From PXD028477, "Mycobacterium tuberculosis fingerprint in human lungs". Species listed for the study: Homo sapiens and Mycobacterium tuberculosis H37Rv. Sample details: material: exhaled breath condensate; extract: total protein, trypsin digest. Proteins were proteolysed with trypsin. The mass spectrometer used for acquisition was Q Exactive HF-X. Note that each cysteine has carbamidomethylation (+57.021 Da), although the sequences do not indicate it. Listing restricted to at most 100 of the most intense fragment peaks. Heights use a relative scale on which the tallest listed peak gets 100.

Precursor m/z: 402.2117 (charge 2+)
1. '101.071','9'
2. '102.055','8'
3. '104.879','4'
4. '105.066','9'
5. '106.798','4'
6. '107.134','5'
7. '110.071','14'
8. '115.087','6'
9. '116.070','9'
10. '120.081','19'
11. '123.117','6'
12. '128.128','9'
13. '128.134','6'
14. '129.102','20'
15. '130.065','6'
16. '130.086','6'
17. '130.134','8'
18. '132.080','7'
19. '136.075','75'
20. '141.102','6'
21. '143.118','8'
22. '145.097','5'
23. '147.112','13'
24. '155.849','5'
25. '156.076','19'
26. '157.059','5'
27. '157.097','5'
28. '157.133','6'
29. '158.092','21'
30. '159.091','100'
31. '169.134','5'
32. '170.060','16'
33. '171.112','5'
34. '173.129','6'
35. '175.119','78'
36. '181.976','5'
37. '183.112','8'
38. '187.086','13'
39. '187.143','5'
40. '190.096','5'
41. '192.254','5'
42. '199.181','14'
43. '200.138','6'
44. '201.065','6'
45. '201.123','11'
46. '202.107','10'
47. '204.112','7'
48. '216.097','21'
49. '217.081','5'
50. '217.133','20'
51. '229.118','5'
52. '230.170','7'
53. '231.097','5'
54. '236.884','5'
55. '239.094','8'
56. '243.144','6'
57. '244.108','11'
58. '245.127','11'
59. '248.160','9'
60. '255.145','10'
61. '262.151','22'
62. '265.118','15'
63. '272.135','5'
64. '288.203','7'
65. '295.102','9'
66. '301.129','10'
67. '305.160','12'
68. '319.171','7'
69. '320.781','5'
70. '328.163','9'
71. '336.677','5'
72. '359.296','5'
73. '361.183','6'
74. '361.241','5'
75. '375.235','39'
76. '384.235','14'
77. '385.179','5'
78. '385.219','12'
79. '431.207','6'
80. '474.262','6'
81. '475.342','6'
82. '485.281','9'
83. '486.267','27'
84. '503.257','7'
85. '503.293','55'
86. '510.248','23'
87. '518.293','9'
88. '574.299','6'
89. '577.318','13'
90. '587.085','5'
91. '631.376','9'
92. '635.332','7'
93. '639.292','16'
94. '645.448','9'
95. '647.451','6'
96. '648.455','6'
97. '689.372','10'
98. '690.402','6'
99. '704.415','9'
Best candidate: GGWQLSR, 98%
Modifications: none | Chemical formula: C35H54N12O10 | Calculated monoisotopic mass: 802.4086 Da | Error: +0.3 ppm | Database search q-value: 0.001
Interpreted peaks:
175.119  y1
262.151  y2
375.235  y3
503.293  y4
689.372  y5
301.129  b3
158.092  y1-NH3
245.127  y2-NH3
485.281  y4-H2O
486.267  y4-NH3
243.144  y4-H2O++
336.677  y5-NH3++
101.071  imm. Q
159.091  imm. W